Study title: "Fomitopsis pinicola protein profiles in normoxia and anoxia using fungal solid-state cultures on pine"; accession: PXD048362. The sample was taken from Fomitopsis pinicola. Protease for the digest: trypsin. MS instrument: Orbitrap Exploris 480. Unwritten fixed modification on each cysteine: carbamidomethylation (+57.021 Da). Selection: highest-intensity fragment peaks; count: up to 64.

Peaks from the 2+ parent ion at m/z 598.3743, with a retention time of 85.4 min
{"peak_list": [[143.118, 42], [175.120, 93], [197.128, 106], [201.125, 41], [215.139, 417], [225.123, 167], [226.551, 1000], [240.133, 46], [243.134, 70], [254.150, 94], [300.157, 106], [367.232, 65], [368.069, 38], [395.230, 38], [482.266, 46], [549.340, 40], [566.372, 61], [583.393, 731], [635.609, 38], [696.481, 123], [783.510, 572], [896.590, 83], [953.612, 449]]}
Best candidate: ELGLSIPLVVR
Match confidence: 0.99
Intensity explained: 67%; Cleavages seen: 6 of 10; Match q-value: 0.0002; Source protein: Succinate--CoA ligase [ADP-forming] subunit beta, mitochondrial (FOMPIDRAFT_1124906, S8E1R9); Order not fixed by the main ion series: E1-L2, P7-V10
Fragment ions:
y1 175.12
internal LS 201.13
a2 215.14
b2-H2O 225.12
b2 243.13
b3 300.16
b4-H2O 395.23
b5-H2O 482.27
y5-NH3 566.37
y5 583.39
y6 696.48
y7 783.51
y8 896.59
y9 953.61